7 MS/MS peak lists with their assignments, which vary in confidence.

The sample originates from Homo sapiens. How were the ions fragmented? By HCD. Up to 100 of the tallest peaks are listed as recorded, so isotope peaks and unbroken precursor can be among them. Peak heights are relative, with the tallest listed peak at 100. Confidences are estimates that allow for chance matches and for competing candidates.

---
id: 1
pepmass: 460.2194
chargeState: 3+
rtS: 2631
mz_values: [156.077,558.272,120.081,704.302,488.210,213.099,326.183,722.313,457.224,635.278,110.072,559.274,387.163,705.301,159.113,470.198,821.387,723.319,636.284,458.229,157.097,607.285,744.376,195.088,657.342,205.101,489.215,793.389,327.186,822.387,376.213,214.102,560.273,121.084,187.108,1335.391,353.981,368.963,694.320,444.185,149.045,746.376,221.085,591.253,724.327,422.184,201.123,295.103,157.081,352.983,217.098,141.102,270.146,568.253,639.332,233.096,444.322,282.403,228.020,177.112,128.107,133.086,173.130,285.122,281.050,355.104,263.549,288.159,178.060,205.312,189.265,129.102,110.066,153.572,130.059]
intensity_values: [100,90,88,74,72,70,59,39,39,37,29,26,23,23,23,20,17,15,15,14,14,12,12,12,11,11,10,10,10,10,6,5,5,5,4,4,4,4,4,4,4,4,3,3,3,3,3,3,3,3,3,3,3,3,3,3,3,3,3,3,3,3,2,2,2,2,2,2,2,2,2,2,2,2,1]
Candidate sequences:
1. RDDTFSVTMLGH (0.99)
Calculated monoisotopic mass: 1377.6347 Da
Organism: Homo sapiens
Fragment assignments: 156.077 (y(1)); 558.272 (y(5)); 120.081 (Imm-F); 704.302 (b(6)-H2O); 488.210 (b(4)); 213.099 (y(2)); 326.183 (y(3)); 722.313 (b(6)); 457.224 (y(4)); 635.278 (b(5)); 110.072 (Imm-H); 559.274 (y(5) 13C); 387.163 (b(3)); 705.301 (b(6)-H2O 13C); 159.113 (SV-CO internal); 470.198 (b(4)-H2O); 821.387 (b(7)); 723.319 (b(6) 13C); 636.284 (b(5) 13C); 458.229 (y(4) 13C); 607.285 (a(5)); 744.376 (y(7)); 195.088 (y(2)-H2O); 657.342 (y(6)); 205.101 (TM-CO internal); 489.215 (b(4) 13C); 793.389 (a(7)); 327.186 (y(3) 13C); 822.387 (b(7) 13C); 214.102 (y(2) 13C); 560.273 (y(5) 13C2); 121.084 (Imm-F 13C); 187.108 (SV internal); 694.320 (a(6)); 724.327 (b(6) 13C2); 201.123 (VT internal); 157.081 (y(1) 13C); 639.332 (y(6)-H2O); 233.096 (TM internal); 173.130 (VT-CO internal)

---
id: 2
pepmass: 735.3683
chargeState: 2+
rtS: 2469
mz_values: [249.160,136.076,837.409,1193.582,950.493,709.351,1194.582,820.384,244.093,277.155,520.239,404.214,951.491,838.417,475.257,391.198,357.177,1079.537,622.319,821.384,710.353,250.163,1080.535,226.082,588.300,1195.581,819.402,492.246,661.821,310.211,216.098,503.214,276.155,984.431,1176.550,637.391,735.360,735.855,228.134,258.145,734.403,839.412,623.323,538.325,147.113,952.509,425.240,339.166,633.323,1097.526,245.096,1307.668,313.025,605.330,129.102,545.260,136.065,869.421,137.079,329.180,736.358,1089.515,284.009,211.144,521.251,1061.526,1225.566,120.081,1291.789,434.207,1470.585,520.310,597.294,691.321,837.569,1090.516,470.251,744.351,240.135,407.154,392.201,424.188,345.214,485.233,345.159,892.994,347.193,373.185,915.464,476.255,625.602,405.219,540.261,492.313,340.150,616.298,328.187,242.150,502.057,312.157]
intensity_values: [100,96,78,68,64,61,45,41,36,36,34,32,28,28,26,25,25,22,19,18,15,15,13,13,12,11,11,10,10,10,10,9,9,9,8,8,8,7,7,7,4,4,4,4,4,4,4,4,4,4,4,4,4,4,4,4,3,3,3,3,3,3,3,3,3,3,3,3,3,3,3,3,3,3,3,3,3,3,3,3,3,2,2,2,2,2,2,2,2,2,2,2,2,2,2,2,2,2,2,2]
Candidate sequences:
1. YLNEIQSFAGAEK (0.99)
Calculated monoisotopic mass: 1468.7198 Da
Organism: Homo sapiens
Fragment assignments: 249.160 (a(2)); 136.076 (Imm-Y); 837.409 (y(8)); 1193.582 (y(11)); 950.493 (y(9)); 709.351 (y(7)); 1194.582 (y(11) 13C); 820.384 (y(8)-NH3); 244.093 (NE internal); 277.155 (b(2)); 520.239 (b(4)); 404.214 (y(4)); 951.491 (y(9) 13C); 838.417 (y(8) 13C); 391.198 (b(3)); 357.177 (LNE internal); 1079.537 (y(10)); 622.319 (y(6)); 821.384 (y(8)-NH3 13C); 710.353 (y(7) 13C); 250.163 (a(2) 13C); 1080.535 (y(10) 13C); 226.082 (NE-H2O internal); 1195.581 (y(11) 13C2); 819.402 (y(8)-H2O); 492.246 (a(4)); 216.098 (QS internal); 503.214 (b(4)-NH3); 276.155 (y(2)); 228.134 (LN internal); 258.145 (y(2)-H2O); 623.323 (y(6) 13C); 147.113 (y(1)); 339.166 (LNE-H2O internal); 633.323 (b(5)); 245.096 (NE internal 13C); 605.330 (a(5)); 129.102 (y(1)-H2O); 137.079 (Imm-Y 13C); 329.180 (y(3)-H2O); 1061.526 (y(10)-H2O); 120.081 (Imm-F); 434.207 (QSFA internal); 597.294 (y(11) 2+); 744.351 (b(6)-NH3); 392.201 (b(3) 13C); 485.233 (NEIQ internal); 347.193 (y(3)); 373.185 (b(3)-H2O); 405.219 (y(4) 13C); 616.298 (b(5)-NH3); 242.150 (IQ internal)

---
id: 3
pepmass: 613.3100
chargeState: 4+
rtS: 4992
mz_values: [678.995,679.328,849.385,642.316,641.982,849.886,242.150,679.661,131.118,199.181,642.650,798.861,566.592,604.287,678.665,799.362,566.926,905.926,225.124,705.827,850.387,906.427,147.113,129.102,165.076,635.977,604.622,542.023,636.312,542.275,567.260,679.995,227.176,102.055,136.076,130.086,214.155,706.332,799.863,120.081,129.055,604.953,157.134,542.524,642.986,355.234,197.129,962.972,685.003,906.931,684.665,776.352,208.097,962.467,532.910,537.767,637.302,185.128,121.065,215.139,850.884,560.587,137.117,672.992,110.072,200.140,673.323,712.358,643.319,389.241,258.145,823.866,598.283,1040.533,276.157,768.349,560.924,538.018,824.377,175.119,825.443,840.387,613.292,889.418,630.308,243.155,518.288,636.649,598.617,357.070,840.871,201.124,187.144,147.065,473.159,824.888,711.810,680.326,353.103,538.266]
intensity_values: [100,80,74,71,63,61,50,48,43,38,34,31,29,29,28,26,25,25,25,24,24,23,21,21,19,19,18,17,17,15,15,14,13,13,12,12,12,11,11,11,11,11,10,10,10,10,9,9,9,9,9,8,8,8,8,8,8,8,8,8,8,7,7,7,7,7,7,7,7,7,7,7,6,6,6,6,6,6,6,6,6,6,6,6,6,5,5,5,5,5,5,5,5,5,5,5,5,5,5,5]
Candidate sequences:
1. ERLQLLTGEHRPEDEEELEK (0.99)
Calculated monoisotopic mass: 2449.2085 Da
Organism: Homo sapiens
Fragment assignments: 849.385 (y(14) 2+); 642.316 (y(16) 3+ 13C); 641.982 (y(16) 3+); 849.886 (y(14) 2+ 13C); 642.650 (y(16) 3+ 13C2); 798.861 (y(13) 2+); 566.592 (y(14) 3+); 604.287 (y(15) 3+); 799.362 (y(13) 2+ 13C); 566.926 (y(14) 3+ 13C); 905.926 (y(15) 2+); 705.827 (y(11) 2+); 850.387 (y(14) 2+ 13C2); 906.427 (y(15) 2+ 13C); 147.113 (y(1)); 129.102 (y(1)-H2O); 604.622 (y(15) 3+ 13C); 542.023 (y(18) 4+); 542.275 (y(18) 4+ 13C); 567.260 (y(14) 3+ 13C2); 102.055 (a(1)); 130.086 (y(1)-NH3); 706.332 (y(11) 2+ 13C); 799.863 (y(13) 2+ 13C2); 604.953 (y(15) 3+ 13C2); 542.524 (y(18) 4+ 13C2); 642.986 (y(16) 3+ 13C3); 355.234 (LQL internal); 962.972 (y(16) 2+ 13C); 685.003 (y(17) 3+ 13C); 906.931 (y(15) 2+ 13C2); 684.665 (y(17) 3+); 962.467 (y(16) 2+); 532.910 (y(13) 3+); 637.302 (y(10) 2+); 850.884 (y(14) 2+ 13C3); 110.072 (Imm-H); 389.241 (y(3)); 258.145 (y(2)-H2O); 276.157 (y(2)); 840.387 (y(14)-H2O 2+); 518.288 (y(4)); 840.871 (y(14)-NH3 2+)

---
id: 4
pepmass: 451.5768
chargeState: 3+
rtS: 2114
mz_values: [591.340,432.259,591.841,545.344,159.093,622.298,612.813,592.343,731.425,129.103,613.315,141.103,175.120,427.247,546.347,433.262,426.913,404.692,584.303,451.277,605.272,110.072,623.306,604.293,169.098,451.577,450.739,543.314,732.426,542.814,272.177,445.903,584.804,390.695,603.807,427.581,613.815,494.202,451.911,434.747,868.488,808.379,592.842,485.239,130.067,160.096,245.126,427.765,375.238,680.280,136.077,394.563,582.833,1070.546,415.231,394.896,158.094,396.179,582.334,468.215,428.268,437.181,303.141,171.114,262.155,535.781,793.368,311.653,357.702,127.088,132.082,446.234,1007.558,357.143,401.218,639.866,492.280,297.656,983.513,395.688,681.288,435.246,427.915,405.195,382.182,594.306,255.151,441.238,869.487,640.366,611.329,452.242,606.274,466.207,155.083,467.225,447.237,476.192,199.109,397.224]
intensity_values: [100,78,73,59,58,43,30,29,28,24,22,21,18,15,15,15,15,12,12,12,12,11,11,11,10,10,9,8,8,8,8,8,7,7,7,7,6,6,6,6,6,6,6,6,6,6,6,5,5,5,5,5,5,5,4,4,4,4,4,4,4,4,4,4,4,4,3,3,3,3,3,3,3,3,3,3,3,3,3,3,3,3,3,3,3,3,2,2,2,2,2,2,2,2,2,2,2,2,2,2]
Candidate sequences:
1. KGPSDHWIGLSR (0.99)
Calculated monoisotopic mass: 1351.6997 Da
Organism: Homo sapiens
Fragment assignments: 432.259 (y(4)); 545.344 (y(5)); 159.093 (Imm-W); 622.298 (b(6)); 612.813 (y(11) 2+); 731.425 (y(6)); 613.315 (y(11) 2+ 13C); 175.120 (y(1)); 546.347 (y(5) 13C); 433.262 (y(4) 13C); 404.692 (b(7) 2+); 584.303 (y(10) 2+); 605.272 (b(6)-NH3); 110.072 (Imm-H); 623.306 (b(6) 13C); 604.293 (b(6)-H2O); 169.098 (b(2)-NH3); 451.577 (precursor 3+); 732.426 (y(6) 13C); 445.903 (precursor-NH3 3+); 584.804 (y(10) 2+ 13C); 603.807 (y(11)-H2O 2+); 613.815 (y(11) 2+ 13C2); 451.911 (precursor 3+ 13C); 434.747 (y(7) 2+); 868.488 (y(7)); 808.379 (b(7)); 485.239 (b(5)); 160.096 (Imm-W 13C); 245.126 (y(2)-NH3); 375.238 (y(3)); 1070.546 (y(9)); 415.231 (y(4)-NH3); 158.094 (y(1)-NH3); 396.179 (b(7)-NH3 2+); 468.215 (b(5)-NH3); 437.181 (PSDH internal); 303.141 (b(6)-NH3 2+); 171.114 (IG internal); 262.155 (y(2)); 535.781 (y(9) 2+); 311.653 (b(6) 2+); 357.702 (y(6)-NH3 2+); 127.088 (GP-CO internal); 446.234 (precursor-NH3 3+ 13C); 357.143 (GPSD internal); 983.513 (y(8)); 395.688 (b(7)-H2O 2+); 435.246 (y(7) 2+ 13C); 405.195 (b(7) 2+ 13C); 594.306 (a(6)); 869.487 (y(7) 13C); 452.242 (precursor 3+ 13C2); 606.274 (b(6)-NH3 13C); 155.083 (GP internal); 467.225 (b(5)-H2O)

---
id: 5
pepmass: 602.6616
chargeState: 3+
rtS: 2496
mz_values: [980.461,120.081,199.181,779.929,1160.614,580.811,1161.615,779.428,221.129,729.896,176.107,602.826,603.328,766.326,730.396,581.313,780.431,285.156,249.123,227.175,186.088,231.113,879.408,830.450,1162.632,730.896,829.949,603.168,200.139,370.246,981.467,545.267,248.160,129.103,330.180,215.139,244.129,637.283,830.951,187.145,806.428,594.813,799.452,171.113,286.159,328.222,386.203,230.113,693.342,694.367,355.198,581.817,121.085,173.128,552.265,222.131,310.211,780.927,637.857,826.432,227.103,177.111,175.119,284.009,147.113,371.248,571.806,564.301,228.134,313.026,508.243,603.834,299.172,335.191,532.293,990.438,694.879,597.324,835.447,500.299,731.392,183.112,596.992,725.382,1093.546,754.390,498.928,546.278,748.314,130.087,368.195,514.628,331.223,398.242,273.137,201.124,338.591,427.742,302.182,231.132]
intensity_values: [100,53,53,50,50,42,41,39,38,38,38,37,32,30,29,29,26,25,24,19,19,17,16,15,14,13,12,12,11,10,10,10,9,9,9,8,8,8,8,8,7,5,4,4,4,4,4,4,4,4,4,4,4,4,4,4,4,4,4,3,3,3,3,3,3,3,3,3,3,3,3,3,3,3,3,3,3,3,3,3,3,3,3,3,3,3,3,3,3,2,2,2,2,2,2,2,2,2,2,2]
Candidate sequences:
1. FTVANIPEKIEQTSTK (0.99)
Calculated monoisotopic mass: 1804.9571 Da
Organism: Homo sapiens
Fragment assignments: 120.081 (Imm-F); 779.929 (y(14) 2+ 13C); 1160.614 (y(10)); 580.811 (y(10) 2+); 1161.615 (y(10) 13C); 779.428 (y(14) 2+); 221.129 (a(2)); 729.896 (y(13) 2+); 730.396 (y(13) 2+ 13C); 581.313 (y(10) 2+ 13C); 780.431 (y(14) 2+ 13C2); 285.156 (VAN internal); 249.123 (b(2)); 231.113 (b(2)-H2O); 830.450 (y(15) 2+ 13C); 730.896 (y(13) 2+ 13C2); 829.949 (y(15) 2+); 248.160 (y(2)); 129.103 (y(1)-H2O); 330.180 (b(3)-H2O); 830.951 (y(15) 2+ 13C2); 806.428 (y(7)); 286.159 (VAN internal 13C); 386.203 (TVAN internal); 693.342 (y(6)); 694.367 (y(12) 2+); 355.198 (PEK internal); 581.817 (y(10) 2+ 13C2); 121.085 (Imm-F 13C); 222.131 (a(2) 13C); 780.927 (y(14) 2+ 13C3); 147.113 (y(1)); 571.806 (y(10)-H2O 2+); 564.301 (y(5)); 299.172 (ANI internal); 335.191 (y(3)); 532.293 (y(9) 2+); 597.324 (PEKIE internal); 731.392 (y(13) 2+ 13C3); 596.992 (precursor-NH3 3+); 725.382 (PEKIEQ internal); 130.087 (y(1)-NH3); 398.242 (VANI internal); 231.132 (y(2)-NH3)

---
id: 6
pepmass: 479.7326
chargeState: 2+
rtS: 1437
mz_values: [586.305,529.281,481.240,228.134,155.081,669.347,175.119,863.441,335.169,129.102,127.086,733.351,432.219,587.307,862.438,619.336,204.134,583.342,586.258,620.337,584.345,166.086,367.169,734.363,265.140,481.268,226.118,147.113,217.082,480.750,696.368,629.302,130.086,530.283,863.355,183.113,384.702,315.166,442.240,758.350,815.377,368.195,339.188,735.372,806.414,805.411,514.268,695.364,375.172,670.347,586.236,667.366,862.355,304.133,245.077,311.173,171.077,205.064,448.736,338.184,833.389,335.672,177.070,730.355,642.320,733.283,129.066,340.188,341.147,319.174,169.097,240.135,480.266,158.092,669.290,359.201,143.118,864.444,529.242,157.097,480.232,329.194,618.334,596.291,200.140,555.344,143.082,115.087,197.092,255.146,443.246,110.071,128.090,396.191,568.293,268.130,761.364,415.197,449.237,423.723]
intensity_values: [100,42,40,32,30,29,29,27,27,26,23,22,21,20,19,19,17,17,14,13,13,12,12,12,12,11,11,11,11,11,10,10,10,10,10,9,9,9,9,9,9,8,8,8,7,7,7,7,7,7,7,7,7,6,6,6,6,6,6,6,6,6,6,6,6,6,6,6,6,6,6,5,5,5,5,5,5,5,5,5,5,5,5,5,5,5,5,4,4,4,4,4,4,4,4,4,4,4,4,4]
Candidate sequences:
1. PGAFGPPC(cam)R (0.80)
Fragment assignments: 155.081 (b(2)); 175.119 (y(1)); 127.086 (a(2)); 733.351 (y(6)); 226.118 (b(3)); 158.092 (y(1)-NH3); 128.090 (a(2) 13C)

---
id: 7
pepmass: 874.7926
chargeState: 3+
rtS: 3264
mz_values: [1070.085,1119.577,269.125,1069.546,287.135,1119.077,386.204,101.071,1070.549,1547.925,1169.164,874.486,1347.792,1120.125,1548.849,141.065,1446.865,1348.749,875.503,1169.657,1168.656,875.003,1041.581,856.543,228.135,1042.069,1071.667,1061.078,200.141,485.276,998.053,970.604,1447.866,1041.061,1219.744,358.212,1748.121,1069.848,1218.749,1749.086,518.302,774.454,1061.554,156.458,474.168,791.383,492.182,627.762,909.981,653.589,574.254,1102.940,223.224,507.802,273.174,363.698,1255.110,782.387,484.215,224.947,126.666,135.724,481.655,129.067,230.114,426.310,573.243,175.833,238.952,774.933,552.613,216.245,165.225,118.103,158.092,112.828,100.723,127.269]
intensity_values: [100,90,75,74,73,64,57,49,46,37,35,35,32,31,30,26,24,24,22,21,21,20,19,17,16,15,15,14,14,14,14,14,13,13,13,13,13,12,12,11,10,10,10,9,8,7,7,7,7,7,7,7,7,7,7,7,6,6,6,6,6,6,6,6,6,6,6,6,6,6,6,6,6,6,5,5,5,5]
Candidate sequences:
1. GTQVVGSDMTVTVEFTNPLKETLR (0.50)
Fragment assignments: 1119.577 (y(20) 2+ 13C); 269.125 (b(3)-H2O); 1069.546 (y(19) 2+); 287.135 (b(3)); 1119.077 (y(20) 2+); 386.204 (b(4)); 101.071 (Imm-Q); 141.065 (b(2)-H2O); 485.276 (b(5)); 358.212 (a(4)); 518.302 (y(4)); 158.092 (y(1)-NH3)